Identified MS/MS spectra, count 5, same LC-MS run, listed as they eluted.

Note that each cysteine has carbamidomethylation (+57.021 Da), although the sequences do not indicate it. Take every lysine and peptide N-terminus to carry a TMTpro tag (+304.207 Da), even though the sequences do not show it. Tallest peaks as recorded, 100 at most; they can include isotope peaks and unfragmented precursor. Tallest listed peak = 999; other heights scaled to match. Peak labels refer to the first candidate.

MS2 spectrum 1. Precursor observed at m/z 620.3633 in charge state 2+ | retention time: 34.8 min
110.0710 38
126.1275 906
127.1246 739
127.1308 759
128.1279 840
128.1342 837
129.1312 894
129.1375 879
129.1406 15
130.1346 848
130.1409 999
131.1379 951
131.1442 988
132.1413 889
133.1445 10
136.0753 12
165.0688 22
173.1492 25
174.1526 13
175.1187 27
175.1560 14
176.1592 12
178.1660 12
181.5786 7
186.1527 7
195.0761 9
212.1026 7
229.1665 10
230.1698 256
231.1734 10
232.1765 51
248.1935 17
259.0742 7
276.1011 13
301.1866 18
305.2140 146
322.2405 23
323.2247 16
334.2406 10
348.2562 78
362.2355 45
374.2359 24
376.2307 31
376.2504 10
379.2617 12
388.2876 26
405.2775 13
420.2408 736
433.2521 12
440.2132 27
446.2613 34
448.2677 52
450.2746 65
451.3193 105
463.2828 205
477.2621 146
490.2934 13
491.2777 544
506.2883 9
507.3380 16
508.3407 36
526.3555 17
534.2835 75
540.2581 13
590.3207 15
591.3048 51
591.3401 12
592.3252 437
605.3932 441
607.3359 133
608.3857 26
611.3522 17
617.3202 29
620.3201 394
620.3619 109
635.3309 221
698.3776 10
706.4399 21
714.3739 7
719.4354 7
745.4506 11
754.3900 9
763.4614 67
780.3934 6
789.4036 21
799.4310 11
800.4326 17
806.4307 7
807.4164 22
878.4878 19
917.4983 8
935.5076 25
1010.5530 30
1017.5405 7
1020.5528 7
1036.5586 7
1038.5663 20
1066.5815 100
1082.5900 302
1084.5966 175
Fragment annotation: 451.3193 y1 +K, 508.3407 y2 +G, 605.3932 y3 +P, 706.4399 y4 +T, 763.4614 y5 +G, 878.4878 y6 +D, 362.2355 b1 +G, 477.2621 b2 +D, 534.2835 b3 +G, 635.3309 b4 +T, 789.4036 b6 +PG, 745.4506 y5-H2O, 617.3202 b4-H2O, 714.3739 b5-H2O, 334.2406 a1, 506.2883 a3, 607.3359 a4, 611.3522 p-H2O²⁺, 620.3619 p²⁺, 305.2140 cleaved tag, 126.1275 reporter, 127.1246 reporter, 127.1308 reporter, 128.1279 reporter, 128.1342 reporter, 129.1312 reporter, 129.1375 reporter, 129.1406 reporter, 130.1346 reporter, 130.1409 reporter, 131.1379 reporter, 131.1442 reporter, 132.1413 reporter, 133.1445 reporter
Proposed peptide: GDGTPGK (0.99)
Theoretical neutral mass: 1238.7116 Da

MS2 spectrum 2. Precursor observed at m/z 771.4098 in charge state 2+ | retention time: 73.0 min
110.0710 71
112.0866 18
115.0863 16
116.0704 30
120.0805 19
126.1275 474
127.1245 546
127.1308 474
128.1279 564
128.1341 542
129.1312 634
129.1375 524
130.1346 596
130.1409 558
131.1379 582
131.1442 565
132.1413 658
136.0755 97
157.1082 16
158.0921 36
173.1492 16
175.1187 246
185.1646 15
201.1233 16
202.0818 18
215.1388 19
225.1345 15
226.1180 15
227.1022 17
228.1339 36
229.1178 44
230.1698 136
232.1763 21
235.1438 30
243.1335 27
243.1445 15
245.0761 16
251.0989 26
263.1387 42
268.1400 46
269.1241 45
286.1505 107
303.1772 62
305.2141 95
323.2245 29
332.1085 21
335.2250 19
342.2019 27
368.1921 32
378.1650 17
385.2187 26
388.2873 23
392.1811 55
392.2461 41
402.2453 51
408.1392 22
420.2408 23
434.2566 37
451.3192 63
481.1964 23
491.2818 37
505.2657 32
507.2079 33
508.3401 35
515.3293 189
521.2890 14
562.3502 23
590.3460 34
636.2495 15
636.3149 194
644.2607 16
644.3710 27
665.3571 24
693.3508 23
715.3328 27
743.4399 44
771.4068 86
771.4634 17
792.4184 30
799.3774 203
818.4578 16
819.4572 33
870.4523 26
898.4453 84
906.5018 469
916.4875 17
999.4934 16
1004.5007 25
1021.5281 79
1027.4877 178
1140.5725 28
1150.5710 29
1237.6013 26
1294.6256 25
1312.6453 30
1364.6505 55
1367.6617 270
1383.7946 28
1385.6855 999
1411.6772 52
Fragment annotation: 175.1187 y1 +R, 303.1772 y2 +Q, 402.2453 y3 +V, 515.3293 y4 +L, 644.3710 y5 +E, 743.4399 y6 +V, 906.5018 y7 +Y, 1021.5281 y8 +D, 1150.5710 y9 +E, 392.2461 b1 +S, 521.2890 b2 +E, 636.3149 b3 +D, 799.3774 b4 +Y, 898.4453 b5 +V, 1027.4877 b6 +E, 1140.5725 b7 +L, 157.1082 y1-H2O, 158.0921 y1-NH3, 286.1505 y2-NH3, 385.2187 y3-NH3, 1004.5007 y8-NH3, 870.4523 a5, 999.4934 a6, 771.4068 p²⁺, 201.1233 internal VE-CO, 215.1388 internal EL-CO, 228.1339 internal VQ, 229.1178 internal VE, 235.1438 internal YV-CO, 243.1335 internal EL, 245.0761 internal ED, 263.1387 internal YV, 342.2019 internal VEL, 378.1650 internal DYV, 392.1811 internal YVE, 408.1392 internal EDY, 505.2657 internal YVEL, 507.2079 internal EDYV, 112.0866 imm(R-NH3), 136.0755 imm(Y), 305.2141 cleaved tag, 126.1275 reporter, 127.1245 reporter, 127.1308 reporter, 128.1279 reporter, 128.1341 reporter, 129.1312 reporter, 129.1375 reporter, 130.1346 reporter, 130.1409 reporter, 131.1379 reporter, 131.1442 reporter, 132.1413 reporter
Proposed peptide: SEDYVELVQR (0.99)
Theoretical neutral mass: 1540.8058 Da

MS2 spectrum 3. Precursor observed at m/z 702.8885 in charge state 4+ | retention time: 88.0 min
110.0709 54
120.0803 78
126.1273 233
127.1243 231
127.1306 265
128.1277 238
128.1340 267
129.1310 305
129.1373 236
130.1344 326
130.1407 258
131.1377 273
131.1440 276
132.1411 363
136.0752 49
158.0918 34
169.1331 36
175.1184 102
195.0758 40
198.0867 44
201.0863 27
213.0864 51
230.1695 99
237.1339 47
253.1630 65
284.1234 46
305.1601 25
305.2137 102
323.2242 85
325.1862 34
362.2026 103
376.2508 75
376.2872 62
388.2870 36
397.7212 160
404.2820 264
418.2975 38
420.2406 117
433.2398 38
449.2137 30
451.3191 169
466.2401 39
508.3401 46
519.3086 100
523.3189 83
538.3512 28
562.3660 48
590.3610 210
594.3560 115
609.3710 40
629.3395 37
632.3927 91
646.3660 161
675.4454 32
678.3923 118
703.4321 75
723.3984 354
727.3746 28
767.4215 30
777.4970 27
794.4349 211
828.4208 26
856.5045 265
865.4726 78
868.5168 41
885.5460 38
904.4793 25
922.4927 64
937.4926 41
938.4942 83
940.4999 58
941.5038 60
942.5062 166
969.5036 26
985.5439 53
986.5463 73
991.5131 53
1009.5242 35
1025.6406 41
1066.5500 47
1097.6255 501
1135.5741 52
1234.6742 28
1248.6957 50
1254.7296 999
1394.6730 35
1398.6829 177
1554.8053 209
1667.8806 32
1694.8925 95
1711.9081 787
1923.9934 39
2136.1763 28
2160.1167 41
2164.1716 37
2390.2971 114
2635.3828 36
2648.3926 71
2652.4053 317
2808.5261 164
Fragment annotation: 175.1184 y1 +R, 646.3660 y5, 856.5045 y7 +PL, 985.5439 y8 +E, 1254.7296 y10 +LR, 1711.9081 y15, 1923.9934 y17 +PD, 420.2406 b1 +D, 519.3086 b2 +V, 632.3927 b3 +I, 885.5460 b5 +PR, 1097.6255 b7 +PD, 1554.8053 b12, 1667.8806 b13 +L, 158.0918 y1-NH3, 305.1601 y2-NH3, 629.3395 y5-NH3, 1694.8925 y15-NH3, 2160.1167 y19-NH3, 868.5168 b5-NH3, 1234.6742 b9-NH3, 2808.5261 p, 213.0864 internal PD, 325.1862 internal PVQ, 466.2401 internal PRPD, 120.0803 imm(F), 305.2137 cleaved tag, 126.1273 reporter, 127.1243 reporter, 127.1306 reporter, 128.1277 reporter, 128.1340 reporter, 129.1310 reporter, 129.1373 reporter, 130.1344 reporter, 130.1407 reporter, 131.1377 reporter, 131.1440 reporter, 132.1411 reporter
Proposed peptide: DVIPRPDPGTSDLREPLPVQFR (0.99)
Theoretical neutral mass: 2807.5255 Da

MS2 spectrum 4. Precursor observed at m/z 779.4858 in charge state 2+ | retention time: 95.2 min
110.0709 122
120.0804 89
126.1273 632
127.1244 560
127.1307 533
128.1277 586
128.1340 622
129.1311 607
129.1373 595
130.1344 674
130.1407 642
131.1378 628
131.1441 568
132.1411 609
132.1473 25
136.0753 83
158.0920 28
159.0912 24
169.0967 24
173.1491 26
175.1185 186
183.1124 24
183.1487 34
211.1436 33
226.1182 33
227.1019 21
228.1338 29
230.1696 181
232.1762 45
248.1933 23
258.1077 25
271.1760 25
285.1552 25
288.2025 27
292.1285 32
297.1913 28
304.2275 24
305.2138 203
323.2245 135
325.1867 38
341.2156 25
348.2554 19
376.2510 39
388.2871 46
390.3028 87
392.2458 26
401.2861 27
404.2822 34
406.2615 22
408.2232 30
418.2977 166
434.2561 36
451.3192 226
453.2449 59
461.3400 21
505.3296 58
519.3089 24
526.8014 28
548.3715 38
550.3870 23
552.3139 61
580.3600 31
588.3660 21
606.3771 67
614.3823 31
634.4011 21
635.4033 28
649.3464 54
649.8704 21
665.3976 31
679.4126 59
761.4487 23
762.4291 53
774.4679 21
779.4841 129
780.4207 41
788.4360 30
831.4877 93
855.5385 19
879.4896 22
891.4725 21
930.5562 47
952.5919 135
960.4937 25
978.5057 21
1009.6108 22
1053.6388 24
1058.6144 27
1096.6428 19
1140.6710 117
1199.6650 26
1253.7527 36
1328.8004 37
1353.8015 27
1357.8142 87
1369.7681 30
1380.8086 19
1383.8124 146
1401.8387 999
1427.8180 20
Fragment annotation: 175.1185 y1 +R, 288.2025 y2 +L, 401.2861 y3 +I, 855.5385 y8, 952.5919 y9 +P, 1053.6388 y10 +T, 1140.6710 y11 +S, 418.2977 b1 +L, 505.3296 b2 +S, 606.3771 b3 +T, 774.4679 b5 +PA, 831.4877 b6 +G, 930.5562 b7 +V, 1058.6144 b8 +Q, 158.0920 y1-NH3, 271.1760 y2-NH3, 588.3660 b3-H2O, 390.3028 a1, 779.4841 p²⁺, 226.1182 internal PAG, 228.1338 internal AGV, 285.1552 internal GVQ, 325.1867 internal PAGV, 341.2156 internal QVI, 453.2449 internal PAGVQ, 552.3139 internal PAGVQV, 305.2138 cleaved tag, 126.1273 reporter, 127.1244 reporter, 127.1307 reporter, 128.1277 reporter, 128.1340 reporter, 129.1311 reporter, 129.1373 reporter, 130.1344 reporter, 130.1407 reporter, 131.1378 reporter, 131.1441 reporter, 132.1411 reporter, 132.1473 reporter
Proposed peptide: LSTPAGVQVILR (0.99)
Theoretical neutral mass: 1556.9575 Da

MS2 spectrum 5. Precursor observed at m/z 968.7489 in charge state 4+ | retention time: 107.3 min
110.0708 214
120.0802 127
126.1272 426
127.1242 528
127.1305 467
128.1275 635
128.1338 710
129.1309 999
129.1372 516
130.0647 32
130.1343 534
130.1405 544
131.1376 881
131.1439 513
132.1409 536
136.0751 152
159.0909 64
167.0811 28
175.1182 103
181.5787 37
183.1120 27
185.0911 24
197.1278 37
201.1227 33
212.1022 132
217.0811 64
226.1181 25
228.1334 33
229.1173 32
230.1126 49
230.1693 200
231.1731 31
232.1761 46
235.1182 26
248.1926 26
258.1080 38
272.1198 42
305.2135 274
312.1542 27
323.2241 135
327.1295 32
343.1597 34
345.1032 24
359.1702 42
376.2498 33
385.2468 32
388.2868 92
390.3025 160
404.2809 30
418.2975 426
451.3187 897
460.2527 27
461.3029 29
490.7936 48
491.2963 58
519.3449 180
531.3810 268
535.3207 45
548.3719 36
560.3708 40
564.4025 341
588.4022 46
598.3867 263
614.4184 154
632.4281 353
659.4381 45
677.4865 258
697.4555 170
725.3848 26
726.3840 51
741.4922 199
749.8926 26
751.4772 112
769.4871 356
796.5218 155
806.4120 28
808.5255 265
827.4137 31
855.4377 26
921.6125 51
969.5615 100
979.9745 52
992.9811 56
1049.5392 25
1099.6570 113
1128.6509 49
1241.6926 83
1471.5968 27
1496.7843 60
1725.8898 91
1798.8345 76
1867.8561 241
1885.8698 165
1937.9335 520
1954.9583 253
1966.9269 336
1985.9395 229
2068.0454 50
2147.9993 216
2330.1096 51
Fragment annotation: 451.3187 y1 +K, 598.3867 y2 +F, 697.4555 y3 +V, 796.5218 y4 +V, 418.2975 b1 +L, 519.3449 b2 +T, 1798.8345 b13, 1885.8698 b14 +S, 992.9811 b15²⁺ +V, 2147.9993 b16 +Y, 1867.8561 b14-H2O, 1966.9269 b15-H2O, 2330.1096 b18-H2O, 390.3025 a1, 588.4022 a3, 110.0708 imm(H), 120.0802 imm(F), 136.0751 imm(Y), 305.2135 cleaved tag, 126.1272 reporter, 127.1242 reporter, 127.1305 reporter, 128.1275 reporter, 128.1338 reporter, 129.1309 reporter, 129.1372 reporter, 130.1343 reporter, 130.1405 reporter, 131.1376 reporter, 131.1439 reporter, 132.1409 reporter
Proposed peptide: LTPPVQEEMGHCDSVYLSEVGDTQVVVFK (0.90)
Theoretical neutral mass: 3870.9669 Da

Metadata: Source species: Mus musculus. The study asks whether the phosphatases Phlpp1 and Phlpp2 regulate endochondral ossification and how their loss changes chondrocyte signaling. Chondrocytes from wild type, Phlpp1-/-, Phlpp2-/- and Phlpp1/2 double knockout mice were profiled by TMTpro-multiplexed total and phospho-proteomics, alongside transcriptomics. Sample conditions: material: chondrocytes; extract: total protein (unenriched); fraction: 01. Protein cleavage by trypsin. The experiment used Orbitrap Fusion Lumos as its mass spectrometer.